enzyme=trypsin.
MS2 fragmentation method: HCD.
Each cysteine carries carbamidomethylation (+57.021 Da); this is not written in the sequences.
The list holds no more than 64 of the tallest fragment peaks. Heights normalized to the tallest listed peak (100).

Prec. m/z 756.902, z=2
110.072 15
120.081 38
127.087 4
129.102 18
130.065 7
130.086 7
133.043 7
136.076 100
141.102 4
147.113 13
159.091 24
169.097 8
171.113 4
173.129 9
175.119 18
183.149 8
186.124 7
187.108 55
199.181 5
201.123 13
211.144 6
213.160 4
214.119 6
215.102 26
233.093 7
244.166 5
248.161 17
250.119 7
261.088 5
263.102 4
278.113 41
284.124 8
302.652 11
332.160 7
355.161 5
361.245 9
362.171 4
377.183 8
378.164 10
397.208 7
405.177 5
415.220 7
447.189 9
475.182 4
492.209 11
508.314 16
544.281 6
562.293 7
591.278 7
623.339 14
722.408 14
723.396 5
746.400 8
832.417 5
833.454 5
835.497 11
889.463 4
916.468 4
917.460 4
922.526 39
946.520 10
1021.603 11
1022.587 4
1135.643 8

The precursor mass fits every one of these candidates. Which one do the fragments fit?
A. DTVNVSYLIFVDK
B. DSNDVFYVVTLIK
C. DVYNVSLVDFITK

Option C. The b and y ion matches total 1 for A, 1 for B and 14 for C.

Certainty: secure, 99%
Peaks accounted for: immonium Y at 136.076; a2+ at 187.108; YN internal at 278.113; y8+ at 922.526; immonium F at 120.081; b2+ at 215.102; y1-H2O+ at 129.102; y2+ at 248.161; y4+ at 508.314; y5+ at 623.339; y6+ at 722.408; SL internal at 201.123; y1+ at 147.113; y7+ at 835.497; y9+ at 1021.603; b4+ at 492.209; b3+ at 378.164; SL-CO internal at 173.129; y3+ at 361.245; VYN internal at 377.183; y10+ at 1135.643; NV-CO internal at 186.124; SLVD internal at 415.220; b5+ at 591.278; y1-NH3+ at 130.086; YN-CO internal at 250.119; NV internal at 214.119; VDF internal at 362.171; DF internal at 263.102; LV internal at 213.160; b4-NH3+ at 475.182